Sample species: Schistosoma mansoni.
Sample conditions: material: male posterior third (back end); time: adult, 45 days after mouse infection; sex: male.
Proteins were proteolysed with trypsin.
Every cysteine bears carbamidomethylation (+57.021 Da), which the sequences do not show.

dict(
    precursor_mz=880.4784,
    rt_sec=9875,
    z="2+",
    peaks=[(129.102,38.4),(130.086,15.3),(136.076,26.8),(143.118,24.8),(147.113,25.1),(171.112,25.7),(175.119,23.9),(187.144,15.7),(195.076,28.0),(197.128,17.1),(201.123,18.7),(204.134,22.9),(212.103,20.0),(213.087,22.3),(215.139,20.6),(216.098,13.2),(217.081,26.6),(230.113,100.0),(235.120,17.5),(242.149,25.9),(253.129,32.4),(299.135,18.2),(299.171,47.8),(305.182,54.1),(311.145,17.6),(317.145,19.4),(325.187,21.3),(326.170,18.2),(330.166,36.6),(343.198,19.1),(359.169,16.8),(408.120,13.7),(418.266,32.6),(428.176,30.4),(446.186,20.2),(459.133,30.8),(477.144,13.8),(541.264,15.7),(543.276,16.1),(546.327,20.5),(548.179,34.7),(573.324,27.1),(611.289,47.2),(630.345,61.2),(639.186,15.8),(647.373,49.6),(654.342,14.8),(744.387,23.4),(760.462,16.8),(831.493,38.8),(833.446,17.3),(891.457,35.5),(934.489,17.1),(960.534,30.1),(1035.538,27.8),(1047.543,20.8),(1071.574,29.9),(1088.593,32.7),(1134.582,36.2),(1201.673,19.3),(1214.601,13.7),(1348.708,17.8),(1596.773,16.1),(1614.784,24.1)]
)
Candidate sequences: {"TQSELLQEALTQITGK": "almost certain, 99%"}
Modified residues: none; Formula: C75H130N20O28; Precursor error: +3.4 ppm; Intensity explained: 56%; Cleavages seen: 14 of 15; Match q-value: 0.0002; Protein match: dTMP kinase (C4PXA6); Organism: Schistosoma mansoni; Residues whose order the peaks leave open: T1-Q2
Identified fragments:
y1-H2O+	129.10
y1-NH3+	130.09
y1+	147.11
int. LT-CO	187.14
int. LT-H2O	197.13
y2+	204.13
b2-H2O+	212.10
b2-NH3+	213.09
int. LT	215.14
int. QS	216.10
int. SE	217.08
b2+	230.11
int. LQ	242.15
b3-H2O+	299.14
y3+	305.18
b3+	317.15
int. LTQ-H2O	325.19
int. SEL	330.17
int. LTQ	343.20
y4+	418.27
b4-H2O+	428.18
b4+	446.19
b5-H2O+	541.26
y5+	546.33
y6-NH3+	630.35
y6+	647.37
b6-H2O+	654.34
y7+	760.46
y8+	831.49
y9+	960.53
y10-NH3+	1071.57
y10+	1088.59
y11+	1201.67